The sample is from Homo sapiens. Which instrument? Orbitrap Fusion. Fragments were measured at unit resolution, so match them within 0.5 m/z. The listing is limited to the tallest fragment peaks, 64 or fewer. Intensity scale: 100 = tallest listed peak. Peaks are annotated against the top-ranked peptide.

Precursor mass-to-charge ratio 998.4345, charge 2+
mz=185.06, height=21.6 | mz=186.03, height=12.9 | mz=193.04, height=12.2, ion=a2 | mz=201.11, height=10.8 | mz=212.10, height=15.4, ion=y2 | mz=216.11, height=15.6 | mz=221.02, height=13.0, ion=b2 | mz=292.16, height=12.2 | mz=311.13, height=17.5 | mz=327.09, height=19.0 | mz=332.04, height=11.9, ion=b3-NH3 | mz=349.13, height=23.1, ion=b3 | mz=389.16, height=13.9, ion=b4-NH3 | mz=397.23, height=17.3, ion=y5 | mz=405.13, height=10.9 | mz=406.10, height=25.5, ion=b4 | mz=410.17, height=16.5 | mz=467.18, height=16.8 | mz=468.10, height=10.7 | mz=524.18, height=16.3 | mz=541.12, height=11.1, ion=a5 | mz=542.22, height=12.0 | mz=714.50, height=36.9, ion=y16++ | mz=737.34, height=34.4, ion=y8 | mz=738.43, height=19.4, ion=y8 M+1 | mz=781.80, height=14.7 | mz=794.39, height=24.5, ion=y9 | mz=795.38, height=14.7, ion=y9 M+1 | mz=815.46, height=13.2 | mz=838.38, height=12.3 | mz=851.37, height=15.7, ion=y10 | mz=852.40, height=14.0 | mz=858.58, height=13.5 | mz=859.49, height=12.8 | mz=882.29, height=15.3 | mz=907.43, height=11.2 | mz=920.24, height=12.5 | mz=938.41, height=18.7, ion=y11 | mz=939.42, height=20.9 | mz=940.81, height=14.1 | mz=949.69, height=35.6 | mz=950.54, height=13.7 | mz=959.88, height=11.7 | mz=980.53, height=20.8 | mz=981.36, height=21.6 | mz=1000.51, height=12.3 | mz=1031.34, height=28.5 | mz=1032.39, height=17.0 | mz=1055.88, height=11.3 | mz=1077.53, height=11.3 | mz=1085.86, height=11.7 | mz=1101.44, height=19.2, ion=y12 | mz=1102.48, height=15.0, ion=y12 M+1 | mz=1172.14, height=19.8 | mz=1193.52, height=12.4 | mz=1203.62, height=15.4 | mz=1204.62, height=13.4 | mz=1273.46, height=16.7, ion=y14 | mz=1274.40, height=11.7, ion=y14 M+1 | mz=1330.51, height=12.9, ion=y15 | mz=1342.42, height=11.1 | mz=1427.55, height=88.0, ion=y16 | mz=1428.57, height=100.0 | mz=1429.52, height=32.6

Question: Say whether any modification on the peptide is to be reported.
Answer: Yes, as follows: a heavy SILAC label on K21.

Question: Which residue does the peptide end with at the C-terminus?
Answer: Lysine (K)

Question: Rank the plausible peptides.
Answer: GYQGYPGGDYSGGPQDGGAGK[+8.0142], probability 99%

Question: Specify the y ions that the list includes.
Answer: y2, y5, y8, y9, y10, y11, y12, y14, y15 and y16.